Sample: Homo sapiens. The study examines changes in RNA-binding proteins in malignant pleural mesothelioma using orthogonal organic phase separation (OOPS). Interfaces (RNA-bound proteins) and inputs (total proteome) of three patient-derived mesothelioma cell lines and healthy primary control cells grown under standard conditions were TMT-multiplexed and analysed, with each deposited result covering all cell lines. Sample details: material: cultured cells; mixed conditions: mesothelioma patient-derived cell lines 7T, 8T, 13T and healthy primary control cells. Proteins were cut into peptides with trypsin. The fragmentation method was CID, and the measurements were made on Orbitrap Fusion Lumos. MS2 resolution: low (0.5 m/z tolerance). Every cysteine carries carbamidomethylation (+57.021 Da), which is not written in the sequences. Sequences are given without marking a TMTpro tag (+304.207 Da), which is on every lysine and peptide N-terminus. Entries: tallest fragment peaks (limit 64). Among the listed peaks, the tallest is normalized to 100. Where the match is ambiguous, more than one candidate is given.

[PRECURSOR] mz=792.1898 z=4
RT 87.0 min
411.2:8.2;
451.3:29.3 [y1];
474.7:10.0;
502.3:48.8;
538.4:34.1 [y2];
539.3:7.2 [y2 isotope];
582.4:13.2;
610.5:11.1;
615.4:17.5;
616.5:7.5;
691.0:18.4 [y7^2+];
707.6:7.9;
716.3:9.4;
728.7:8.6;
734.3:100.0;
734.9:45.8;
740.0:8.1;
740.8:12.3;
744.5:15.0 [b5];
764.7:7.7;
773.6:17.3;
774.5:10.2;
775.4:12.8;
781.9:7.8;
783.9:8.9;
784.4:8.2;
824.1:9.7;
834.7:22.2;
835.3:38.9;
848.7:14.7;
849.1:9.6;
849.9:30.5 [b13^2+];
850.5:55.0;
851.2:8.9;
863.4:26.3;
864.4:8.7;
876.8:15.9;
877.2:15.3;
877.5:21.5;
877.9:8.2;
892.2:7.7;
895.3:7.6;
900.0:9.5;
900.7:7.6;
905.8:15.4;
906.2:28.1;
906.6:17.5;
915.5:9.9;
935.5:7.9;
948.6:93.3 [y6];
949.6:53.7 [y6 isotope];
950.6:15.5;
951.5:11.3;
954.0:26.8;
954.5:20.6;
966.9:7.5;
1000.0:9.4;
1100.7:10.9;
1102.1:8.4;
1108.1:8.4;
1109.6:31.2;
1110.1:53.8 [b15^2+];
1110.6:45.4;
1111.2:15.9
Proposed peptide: GAVLVCDMSSNFLSKPVDVSK
Probability: 0.99
Mods: only the fixed ones
Formula: C121[13C]21H236N28[15N]6O41S2
Calculated monoisotopic mass: 3164.7395 Da
Precursor error: -3.0 ppm
Matched intensity: 26%
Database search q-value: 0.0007
From protein: Phosphoserine aminotransferase (PSAT1, Q9Y617)
Protein positions: 170-190